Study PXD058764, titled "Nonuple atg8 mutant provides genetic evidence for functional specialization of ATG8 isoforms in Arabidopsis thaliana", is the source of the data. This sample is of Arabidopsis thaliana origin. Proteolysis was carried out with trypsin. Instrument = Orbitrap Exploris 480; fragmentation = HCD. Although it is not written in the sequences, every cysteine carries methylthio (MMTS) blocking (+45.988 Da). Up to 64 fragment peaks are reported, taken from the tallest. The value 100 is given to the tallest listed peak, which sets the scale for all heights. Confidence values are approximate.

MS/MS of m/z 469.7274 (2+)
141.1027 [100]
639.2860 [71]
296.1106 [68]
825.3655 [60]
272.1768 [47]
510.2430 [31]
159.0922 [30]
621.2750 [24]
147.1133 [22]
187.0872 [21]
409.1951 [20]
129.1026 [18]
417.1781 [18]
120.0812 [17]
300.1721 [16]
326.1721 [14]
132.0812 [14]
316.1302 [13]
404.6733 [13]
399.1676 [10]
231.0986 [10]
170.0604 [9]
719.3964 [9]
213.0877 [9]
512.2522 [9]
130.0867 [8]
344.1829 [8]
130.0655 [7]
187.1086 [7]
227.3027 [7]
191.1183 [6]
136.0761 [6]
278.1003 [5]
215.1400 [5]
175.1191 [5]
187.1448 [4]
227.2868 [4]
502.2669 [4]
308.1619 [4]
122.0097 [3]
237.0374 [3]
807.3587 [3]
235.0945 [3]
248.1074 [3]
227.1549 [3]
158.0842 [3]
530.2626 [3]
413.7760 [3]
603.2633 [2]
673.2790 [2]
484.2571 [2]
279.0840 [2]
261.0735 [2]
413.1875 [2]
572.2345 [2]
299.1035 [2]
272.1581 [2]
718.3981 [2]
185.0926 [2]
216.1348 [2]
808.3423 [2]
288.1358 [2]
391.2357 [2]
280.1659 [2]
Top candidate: LWETICK
Confidence in the match: secure
Modified residues: only the fixed ones
Elemental formula: C42H67N9O11S2
Theoretical neutral mass: 937.4401 Da
Mass error: +0.1 ppm
Intensity explained: 68%
Cleavages seen: 6 of 6
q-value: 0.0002
Protein: Gamma-glutamyl peptidase 1 (GGP1, Q9M0A7)
Protein positions: 234-240
Taxon: Arabidopsis thaliana
Neutral mass: 937.440 Da
Fragment annotation: 147.1133 [y1+]; 296.1106 [y2+]; 409.1951 [y3+]; 510.2430 [y4+]; 639.2860 [y5+]; 825.3655 [y6+]; 413.1875 [y6++]; 300.1721 [b2+]; 530.2626 [b4+]; 129.1026 [y1-H2O+]; 130.0867 [y1-NH3+]; 278.1003 [y2-H2O+]; 279.0840 [y2-NH3+]; 621.2750 [y5-H2O+]; 807.3587 [y6-H2O+]; 808.3423 [y6-NH3+]; 404.6733 [y6-NH3++]; 512.2522 [b4-H2O+]; 272.1768 [a2+]; 502.2669 [a4+]; 187.1448 [internal TI-CO]; 213.0877 [internal ET-H2O]; 215.1400 [internal TI]; 231.0986 [internal ET]; 288.1358 [internal WE-CO]; 316.1302 [internal WE]; 326.1721 [internal ETI-H2O]; 344.1829 [internal ETI]; 399.1676 [internal WET-H2O]; 417.1781 [internal WET]; 159.0922 [immonium W]